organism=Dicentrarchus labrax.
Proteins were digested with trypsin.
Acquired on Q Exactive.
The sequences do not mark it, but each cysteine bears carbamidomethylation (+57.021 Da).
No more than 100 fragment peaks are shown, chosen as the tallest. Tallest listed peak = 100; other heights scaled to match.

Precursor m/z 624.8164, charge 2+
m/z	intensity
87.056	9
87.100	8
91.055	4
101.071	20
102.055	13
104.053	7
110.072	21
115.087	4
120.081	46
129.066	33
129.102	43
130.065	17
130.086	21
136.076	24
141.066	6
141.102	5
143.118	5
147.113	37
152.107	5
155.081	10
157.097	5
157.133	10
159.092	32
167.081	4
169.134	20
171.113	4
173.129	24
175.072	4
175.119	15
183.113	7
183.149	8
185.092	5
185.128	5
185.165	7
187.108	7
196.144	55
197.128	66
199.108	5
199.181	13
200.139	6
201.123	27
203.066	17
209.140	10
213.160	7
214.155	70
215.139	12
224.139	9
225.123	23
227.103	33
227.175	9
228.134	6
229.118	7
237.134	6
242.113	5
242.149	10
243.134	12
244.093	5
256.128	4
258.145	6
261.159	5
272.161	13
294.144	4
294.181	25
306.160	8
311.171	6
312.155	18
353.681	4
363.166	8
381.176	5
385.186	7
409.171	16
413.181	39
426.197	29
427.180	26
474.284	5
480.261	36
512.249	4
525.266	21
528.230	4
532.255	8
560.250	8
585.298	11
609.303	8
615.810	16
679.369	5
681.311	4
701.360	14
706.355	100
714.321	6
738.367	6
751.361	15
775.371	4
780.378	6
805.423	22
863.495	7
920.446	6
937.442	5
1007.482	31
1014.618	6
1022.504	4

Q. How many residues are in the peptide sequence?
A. Peptide length = 10 residues.

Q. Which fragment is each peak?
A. {"147.113": "y1", "294.181": "y2", "480.261": "y3", "609.303": "y4", "706.355": "y5", "353.681": "y5++", "805.423": "y6", "920.446": "y7", "1007.482": "y8", "242.149": "b2", "129.102": "y1-H2O", "130.086": "y1-NH3", "224.139": "b2-H2O", "225.123": "b2-NH3", "311.171": "b3-H2O", "312.155": "b3-NH3", "426.197": "b4-H2O", "427.180": "b4-NH3", "525.266": "b5-H2O", "751.361": "b7-H2O", "937.442": "b8-H2O", "101.071": "a1", "214.155": "a2", "615.810": "precursor-H2O++", "169.134": "internal VP-CO", "173.129": "internal IS-CO", "175.072": "internal SD-CO", "183.113": "internal IS-H2O", "197.128": "internal VP", "199.108": "internal PE-CO", "201.123": "internal IS", "203.066": "internal SD", "227.103": "internal PE", "413.181": "internal PEW", "512.249": "internal VPEW", "560.250": "internal PEWF", "102.055": "Imm-E", "120.081": "Imm-F", "159.092": "Imm-W"}

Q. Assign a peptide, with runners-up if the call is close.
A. QISDVPEWFK (confidence 99%)

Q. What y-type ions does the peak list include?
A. y1, y2, y3, y4, y5, y6, y7 and y8.

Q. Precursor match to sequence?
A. Theoretical m/z = 624.8166, thus error = -0.3 ppm.